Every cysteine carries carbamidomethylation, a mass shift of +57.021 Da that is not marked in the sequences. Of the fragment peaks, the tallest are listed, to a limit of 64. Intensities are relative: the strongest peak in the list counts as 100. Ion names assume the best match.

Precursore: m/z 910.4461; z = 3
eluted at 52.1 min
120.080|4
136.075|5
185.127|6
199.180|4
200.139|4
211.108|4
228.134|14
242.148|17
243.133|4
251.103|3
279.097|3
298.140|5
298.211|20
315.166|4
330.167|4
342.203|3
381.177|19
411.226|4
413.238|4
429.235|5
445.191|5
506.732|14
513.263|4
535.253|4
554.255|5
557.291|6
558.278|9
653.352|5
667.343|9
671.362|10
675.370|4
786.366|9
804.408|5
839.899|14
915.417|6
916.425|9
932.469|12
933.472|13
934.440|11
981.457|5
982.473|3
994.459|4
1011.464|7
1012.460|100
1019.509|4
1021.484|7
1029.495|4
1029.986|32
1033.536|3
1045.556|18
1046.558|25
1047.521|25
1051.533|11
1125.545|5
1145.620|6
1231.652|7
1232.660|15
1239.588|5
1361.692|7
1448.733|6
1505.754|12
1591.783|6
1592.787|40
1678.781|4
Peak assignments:
185.127: y1+ +R[Label:13C(6)15N(4)]
242.148: y2+ +G
557.291: y5+ +TVD
786.366: y7+ +ND
1012.460: y9+ +PE
506.732: y9++
1125.545: y10+ +I
1239.588: y11+ +N
1678.781: y16+
839.899: y16++
981.457: y19++ +PGE
1029.986: y20++ +P
342.203: b3+ +LLD
429.235: b4+ +S
671.362: b6+ +LE
1051.533: b10+
994.459: y9-H2O+
1021.484: y20-NH3++
411.226: b4-H2O+
653.352: b6-H2O+
199.180: a2+
200.139: int(NI-CO)
228.134: int(NI)
243.133: int(LE)
330.167: int(SLE)
381.177: int(EPPG)
445.191: int(DSLE)
535.253: int(PPGEPG)
554.255: int(PGPSTN)
Interpretation: LLDSLEPPGEPGPSTNIPENDTVDGR[Label:13C(6)15N(4)] (confidence 0.99)
Mods: a heavy SILAC label on R26
Formula: C109[13C]6H183N27[15N]4O45
Theoretical neutral mass: 2728.3067 Da
Error: +3.6 ppm
Bond coverage: 12 of 25
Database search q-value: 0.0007
Species: Homo sapiens
Order taken from the database: L1-D3, L5-E6, P8-E10, P11-T15, P18-E19, N20-D21, T22-D24

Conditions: The sample originates from Homo sapiens. Sample details: strain: PC-3; material: cells; extract: streptavidin pull-down of APEX-biotinylated proteins; silac mix: light empty-vector APEX control and heavy APEX-G3BP1. The proteins had been digested by trypsin. Instrument used: Orbitrap Fusion Lumos. Fragmentation used: HCD.